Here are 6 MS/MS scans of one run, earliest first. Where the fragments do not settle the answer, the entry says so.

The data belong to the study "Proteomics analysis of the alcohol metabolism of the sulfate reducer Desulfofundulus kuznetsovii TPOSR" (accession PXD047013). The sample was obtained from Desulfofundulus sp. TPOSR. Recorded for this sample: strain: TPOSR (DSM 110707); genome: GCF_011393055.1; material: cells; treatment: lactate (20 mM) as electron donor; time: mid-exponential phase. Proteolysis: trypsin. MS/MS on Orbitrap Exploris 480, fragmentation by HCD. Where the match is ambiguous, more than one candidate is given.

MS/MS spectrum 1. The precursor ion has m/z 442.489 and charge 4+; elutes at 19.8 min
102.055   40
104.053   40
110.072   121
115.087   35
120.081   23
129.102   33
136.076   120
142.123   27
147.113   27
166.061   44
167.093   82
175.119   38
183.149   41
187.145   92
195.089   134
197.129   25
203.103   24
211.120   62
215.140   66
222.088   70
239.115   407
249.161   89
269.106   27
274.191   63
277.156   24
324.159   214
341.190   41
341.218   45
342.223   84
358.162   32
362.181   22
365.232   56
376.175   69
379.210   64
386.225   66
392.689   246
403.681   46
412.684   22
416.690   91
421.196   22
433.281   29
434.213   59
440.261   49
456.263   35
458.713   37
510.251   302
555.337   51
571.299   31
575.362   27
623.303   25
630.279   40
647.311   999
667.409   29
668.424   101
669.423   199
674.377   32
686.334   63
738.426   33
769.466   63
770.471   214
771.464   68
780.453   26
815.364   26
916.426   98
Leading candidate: KHVPIYITEDMVGHK 90%
Fragment ions: H immonium 110.072, Y immonium 136.076, y8 916.426, y6 686.334, b3 365.232, y4 440.261, y3 341.190, E immonium 102.055, M immonium 104.053, y8^2 458.713, b6 738.426, y1-18 129.102, y5 571.299, b5 575.362, y1 147.113, y7 815.364

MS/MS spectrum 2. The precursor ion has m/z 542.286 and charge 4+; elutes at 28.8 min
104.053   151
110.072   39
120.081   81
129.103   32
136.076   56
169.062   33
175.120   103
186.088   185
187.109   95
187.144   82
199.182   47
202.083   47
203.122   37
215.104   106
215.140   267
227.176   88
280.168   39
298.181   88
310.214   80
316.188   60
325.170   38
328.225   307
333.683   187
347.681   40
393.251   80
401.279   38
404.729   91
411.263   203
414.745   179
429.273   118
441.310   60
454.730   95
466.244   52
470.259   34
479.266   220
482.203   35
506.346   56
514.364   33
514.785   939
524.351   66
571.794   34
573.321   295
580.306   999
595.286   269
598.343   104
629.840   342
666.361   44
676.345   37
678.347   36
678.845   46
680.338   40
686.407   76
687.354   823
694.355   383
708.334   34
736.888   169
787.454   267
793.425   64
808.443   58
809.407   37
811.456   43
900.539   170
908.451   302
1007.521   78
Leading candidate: LSHQEVVDVMAENVGNLRR 99%
Fragment ions: y10^2 580.306, y9^2 514.785, y12^2 687.354, b6 694.355, y11^2 629.840, b8 908.451, b5 595.286, y8^2 479.266, y7^2 414.745, y13^2 736.888, M immonium 104.053, int. VD 215.104, y5-17 598.343, y1 175.120, b8^2 454.730, int. VD-28 187.109, b9 1007.521, b7 793.425, b4 466.244, y12-17^2 678.845, a6 666.361, y7-17 811.456, b6^2 347.681, H immonium 110.072, b6-18 676.345, y12-18^2 678.347, int. SHQE 482.203, y10-17^2 571.794, y8-18^2 470.259

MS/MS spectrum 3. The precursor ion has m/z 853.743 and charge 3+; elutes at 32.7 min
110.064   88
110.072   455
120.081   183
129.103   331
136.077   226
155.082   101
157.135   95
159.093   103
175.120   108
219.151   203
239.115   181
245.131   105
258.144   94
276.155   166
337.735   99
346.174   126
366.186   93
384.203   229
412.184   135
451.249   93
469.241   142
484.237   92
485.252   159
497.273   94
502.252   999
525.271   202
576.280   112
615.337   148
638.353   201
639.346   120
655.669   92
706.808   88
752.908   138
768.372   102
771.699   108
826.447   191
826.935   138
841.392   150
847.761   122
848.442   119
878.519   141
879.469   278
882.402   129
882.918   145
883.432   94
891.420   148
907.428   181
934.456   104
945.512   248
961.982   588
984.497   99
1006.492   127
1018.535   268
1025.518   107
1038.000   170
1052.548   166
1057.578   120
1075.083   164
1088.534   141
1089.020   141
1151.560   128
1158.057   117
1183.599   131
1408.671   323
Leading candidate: FVHTPM[Oxidation]VHWPDSMVTYIPEEK 90%
Fragment ions: y4 502.252, H immonium 110.072, y1-18 129.103, y12 1408.671, b3 384.203, Y immonium 136.077, a2 219.151, F immonium 120.081, y15-17^2 907.428, y17^2 1038.000, y2 276.155, b4 485.252, y5 615.337, b15^2 891.420, b15-18^2 882.402, b9 1151.560, b9^2 576.280, y19^3 771.699, W immonium 159.093, y2-18 258.144, y4-18 484.237

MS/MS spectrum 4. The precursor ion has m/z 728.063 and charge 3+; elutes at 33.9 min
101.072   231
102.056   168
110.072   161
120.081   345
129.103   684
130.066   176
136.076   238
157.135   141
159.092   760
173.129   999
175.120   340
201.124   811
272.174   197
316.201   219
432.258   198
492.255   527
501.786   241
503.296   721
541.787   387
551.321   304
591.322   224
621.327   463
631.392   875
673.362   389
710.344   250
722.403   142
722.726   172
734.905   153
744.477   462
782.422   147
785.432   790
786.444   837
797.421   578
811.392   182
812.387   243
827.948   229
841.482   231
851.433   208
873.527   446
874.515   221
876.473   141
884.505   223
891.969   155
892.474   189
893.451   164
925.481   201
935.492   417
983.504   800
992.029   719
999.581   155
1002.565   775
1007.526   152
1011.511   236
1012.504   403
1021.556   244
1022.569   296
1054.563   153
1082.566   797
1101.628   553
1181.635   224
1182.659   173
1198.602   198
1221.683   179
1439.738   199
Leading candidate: TVLSQADFVSLHVPLNNATR 90%
Fragment ions: a2 173.129, b2 201.124, y7 785.432, F immonium 120.081, y1 175.120, y9 1021.556, Q immonium 101.072, y8 884.505, y11 1221.683, H immonium 110.072

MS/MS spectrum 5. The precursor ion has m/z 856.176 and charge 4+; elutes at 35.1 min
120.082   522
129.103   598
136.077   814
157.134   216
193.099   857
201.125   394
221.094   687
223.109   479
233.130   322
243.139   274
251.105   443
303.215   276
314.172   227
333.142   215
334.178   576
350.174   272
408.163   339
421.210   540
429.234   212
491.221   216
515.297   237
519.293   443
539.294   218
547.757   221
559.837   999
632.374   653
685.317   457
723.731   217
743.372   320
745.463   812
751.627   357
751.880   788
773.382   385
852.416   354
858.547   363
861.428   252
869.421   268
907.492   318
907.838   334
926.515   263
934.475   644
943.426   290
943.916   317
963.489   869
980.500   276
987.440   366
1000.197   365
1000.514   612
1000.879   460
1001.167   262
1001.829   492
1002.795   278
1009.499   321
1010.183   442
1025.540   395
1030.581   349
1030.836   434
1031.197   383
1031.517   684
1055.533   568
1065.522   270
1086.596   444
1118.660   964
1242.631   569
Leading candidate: GYISPYMITDTDK[Acetyl]M[Oxidation]EANLSDPYILITDRK 55%; alternatively GYISPYM[Oxidation]ITDTDK[Acetyl]MEANLSDPYILITDRK 35%
The doubt is over which residue is modified.
Fragment ions for the first candidate: y9^2 559.837, y9 1118.660, a2 193.099, Y immonium 136.077, y6 745.463, b2 221.094, y5 632.374, y1-18 129.103, b3 334.178, b4 421.210, y4 519.293, y7 858.547, y2 303.215, y25^3 1001.167

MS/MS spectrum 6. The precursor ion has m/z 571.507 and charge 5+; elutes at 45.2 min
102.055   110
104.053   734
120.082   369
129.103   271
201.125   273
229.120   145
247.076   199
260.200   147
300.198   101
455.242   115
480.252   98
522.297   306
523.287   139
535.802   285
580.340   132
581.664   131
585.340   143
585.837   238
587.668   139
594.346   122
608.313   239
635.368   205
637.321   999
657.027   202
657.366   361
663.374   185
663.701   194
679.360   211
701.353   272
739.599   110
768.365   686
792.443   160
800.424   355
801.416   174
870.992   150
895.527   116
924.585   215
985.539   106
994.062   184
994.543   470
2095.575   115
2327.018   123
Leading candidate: EVKDKIFDLVVEKQSIDVMDDFLK 90%
Fragment ions: y5 637.321, M immonium 104.053, y6 768.365, F immonium 120.082, y4 522.297, b9-18^2 535.802, a2 201.125, y1-18 129.103, b10-17^2 585.837, b11-17^2 635.368, int. MD 247.076, b17^2 994.062, b15-18^2 870.992, y2 260.200, b2 229.120, b10-18^2 585.340, b10^2 594.346, a1 102.055, b17-17^2 985.539, y12^3 480.252